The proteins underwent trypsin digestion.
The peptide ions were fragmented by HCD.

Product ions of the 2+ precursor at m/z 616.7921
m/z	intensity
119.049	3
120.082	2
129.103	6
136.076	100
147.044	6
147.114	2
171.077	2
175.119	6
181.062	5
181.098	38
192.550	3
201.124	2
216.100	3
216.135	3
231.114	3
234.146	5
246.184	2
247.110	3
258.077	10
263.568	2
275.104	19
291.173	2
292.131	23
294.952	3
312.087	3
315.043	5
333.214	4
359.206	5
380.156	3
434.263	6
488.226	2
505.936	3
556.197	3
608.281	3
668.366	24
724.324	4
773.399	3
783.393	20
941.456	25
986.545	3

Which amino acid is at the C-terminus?
That is lysine (K).

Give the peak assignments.
Y immonium at 136.076; y9 at 941.456; y6 at 668.366; b2 at 292.131; y7 at 783.393; b2-NH3 at 275.104; y1-H2O at 129.103; y4 at 434.263; y2 at 234.146; y3 at 333.214; y2-H2O at 216.135; parent-NH3(2+) at 608.281; int. QS at 216.100; y5(2+) at 291.173; int. TV at 201.124; F immonium at 120.082; y1 at 147.114

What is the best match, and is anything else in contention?
YQSAN(+0.98)SFTVSK, probability 0.99